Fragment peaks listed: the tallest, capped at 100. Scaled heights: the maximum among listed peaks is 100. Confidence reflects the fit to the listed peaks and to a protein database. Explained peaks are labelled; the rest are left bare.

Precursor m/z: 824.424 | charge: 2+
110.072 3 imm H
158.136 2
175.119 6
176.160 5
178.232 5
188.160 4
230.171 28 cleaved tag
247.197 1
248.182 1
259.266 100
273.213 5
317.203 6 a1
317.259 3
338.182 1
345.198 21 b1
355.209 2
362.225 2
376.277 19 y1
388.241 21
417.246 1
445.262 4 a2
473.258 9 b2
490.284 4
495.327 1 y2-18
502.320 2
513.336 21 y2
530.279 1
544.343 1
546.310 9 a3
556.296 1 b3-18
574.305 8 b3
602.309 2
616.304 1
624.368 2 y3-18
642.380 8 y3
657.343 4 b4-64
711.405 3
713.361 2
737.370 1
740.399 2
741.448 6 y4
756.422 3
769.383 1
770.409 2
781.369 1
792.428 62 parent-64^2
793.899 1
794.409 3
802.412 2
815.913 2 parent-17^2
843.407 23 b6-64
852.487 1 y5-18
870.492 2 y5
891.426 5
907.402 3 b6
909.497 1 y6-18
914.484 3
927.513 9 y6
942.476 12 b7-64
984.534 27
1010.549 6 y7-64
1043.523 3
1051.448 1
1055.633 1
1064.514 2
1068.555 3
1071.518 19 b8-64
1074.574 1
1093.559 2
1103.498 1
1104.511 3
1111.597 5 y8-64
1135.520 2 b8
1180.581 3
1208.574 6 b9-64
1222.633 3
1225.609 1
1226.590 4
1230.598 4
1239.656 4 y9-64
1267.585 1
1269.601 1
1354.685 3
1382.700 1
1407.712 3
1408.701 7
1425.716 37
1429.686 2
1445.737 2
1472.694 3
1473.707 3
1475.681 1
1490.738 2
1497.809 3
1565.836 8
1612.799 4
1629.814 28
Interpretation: [+229.1629]-DQTM[+15.9949]GEVEHK[+229.1629]
Confidence in the match: 99%
Formula: C63[13C]8H116N16[15N]2O24S; Calculated mass: 1646.8340 Da; Intensity explained: 45%; Bond coverage: 9 of 9; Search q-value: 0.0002; Protein: Stage V sporulation protein T (spoVT, P37554); Protein positions: 154-163; Species: Bacillus subtilis; Precursor neutral mass: 1646.833 Da; Order not shown by the fragments: none

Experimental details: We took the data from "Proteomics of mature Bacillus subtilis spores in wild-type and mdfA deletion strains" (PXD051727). The sample was taken from Bacillus subtilis PY79. Conditions of this sample: strain: PY79; material: mature spores; extract: high pH reversed-phase peptide fraction; fraction: 1. Digested with trypsin. The instrument was Orbitrap Fusion.